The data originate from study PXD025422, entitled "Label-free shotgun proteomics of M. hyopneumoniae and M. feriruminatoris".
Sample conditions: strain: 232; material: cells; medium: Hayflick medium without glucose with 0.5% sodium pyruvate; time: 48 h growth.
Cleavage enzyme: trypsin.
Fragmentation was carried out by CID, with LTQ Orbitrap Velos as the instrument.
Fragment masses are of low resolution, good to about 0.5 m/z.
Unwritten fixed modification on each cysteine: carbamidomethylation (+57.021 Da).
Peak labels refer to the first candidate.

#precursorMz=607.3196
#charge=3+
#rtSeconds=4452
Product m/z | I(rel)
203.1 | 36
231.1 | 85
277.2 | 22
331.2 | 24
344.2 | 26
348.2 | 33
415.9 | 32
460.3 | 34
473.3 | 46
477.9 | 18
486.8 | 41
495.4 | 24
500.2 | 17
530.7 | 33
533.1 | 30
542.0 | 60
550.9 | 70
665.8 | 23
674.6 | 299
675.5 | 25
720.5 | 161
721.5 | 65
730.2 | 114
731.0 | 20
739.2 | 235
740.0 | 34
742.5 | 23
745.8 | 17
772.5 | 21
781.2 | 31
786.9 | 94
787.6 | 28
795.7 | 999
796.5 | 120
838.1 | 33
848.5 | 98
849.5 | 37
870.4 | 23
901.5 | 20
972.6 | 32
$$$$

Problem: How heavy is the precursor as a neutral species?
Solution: (m/z − 1.00728) × 3 = 1818.937 Da.

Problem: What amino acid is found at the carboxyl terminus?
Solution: K = lysine.

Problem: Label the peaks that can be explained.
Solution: 331.2 y3 +ALK | 720.5 y6 +IFE | 848.5 y7 +Q | 674.6 y12 2+ | 739.2 y13 2+ +E | 795.7 y14 2+ +L | 231.1 b2 +TE | 344.2 b3 +L | 473.3 b4 +E | 772.5 b7 +GKN | 972.6 b9 +EA | 486.8 b9 2+ | 550.9 b10 2+ +Q | 730.2 y13-H2O 2+ | 203.1 a2 | 721.5 y6 isotope | 849.5 y7 isotope

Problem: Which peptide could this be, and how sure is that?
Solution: TELEGKNEAQIFEALK
Estimated confidence: 99%

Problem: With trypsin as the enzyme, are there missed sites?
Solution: Yes, 1; the enzyme did not cut after K6.

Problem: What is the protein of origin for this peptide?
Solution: Protein p97 cilium adhesin (P97, Q601L9, Mesomycoplasma hyopneumoniae), residues 703 to 718.

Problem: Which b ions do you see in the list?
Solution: b2, b3, b4, b7, b9 and b10.